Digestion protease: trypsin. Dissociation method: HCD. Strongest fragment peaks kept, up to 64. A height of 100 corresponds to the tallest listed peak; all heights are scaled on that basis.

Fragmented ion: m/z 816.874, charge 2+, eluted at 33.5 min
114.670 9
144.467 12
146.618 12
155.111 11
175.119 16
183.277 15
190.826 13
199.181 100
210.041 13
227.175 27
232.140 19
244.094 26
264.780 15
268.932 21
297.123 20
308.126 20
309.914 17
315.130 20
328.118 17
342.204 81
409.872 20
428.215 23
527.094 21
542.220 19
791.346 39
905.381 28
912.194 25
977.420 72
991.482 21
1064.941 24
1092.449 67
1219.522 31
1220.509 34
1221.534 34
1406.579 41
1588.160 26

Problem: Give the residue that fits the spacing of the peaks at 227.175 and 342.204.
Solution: Gap: 115.029 | Match: aspartate (D) | Residue mass: 115.027

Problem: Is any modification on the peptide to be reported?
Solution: Yes. To be listed: deamidation on N9.

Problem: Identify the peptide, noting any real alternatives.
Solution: LLDAGADAN[+0.9840]AQDNMGR (firm, 98%)

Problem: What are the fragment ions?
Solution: 175.12 = y1 | 199.18 = a2 | 227.18 = b2 | 232.14 = y2 | 244.09 = internal QD | 315.13 = internal N[+0.9840]AQ | 342.20 = b3 | 791.35 = y7 | 977.42 = y9 | 1092.45 = y10 | 1220.51 = y12 | 1406.58 = y14

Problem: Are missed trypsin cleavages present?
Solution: The peptide contains none.